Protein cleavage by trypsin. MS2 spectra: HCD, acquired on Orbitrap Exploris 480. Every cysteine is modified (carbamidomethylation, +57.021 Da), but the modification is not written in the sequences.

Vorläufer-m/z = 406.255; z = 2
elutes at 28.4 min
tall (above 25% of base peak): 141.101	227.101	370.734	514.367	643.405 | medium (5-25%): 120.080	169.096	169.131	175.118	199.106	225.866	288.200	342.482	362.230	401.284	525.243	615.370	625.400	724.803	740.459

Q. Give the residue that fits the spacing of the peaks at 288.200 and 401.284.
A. Delta = 113.084; match: leucine or isoleucine (L/I) (residue mass 113.084).

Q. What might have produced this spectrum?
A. APEIILR
How sure: 0.99

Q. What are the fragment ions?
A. 141.10 a2 | 169.10 b2 | 175.12 y1 | 199.11 internal PE-28 | 227.10 internal PE | 288.20 y2 | 370.73 y6^2 | 401.28 y3 | 514.37 y4 | 625.40 y5-18 | 643.41 y5 | 740.46 y6

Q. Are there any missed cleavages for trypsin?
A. Missed sites: 0.

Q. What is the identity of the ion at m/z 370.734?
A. The ion at m/z 370.734 is y6^2, corresponding to the last 6 residues (PEIILR), charge 2+.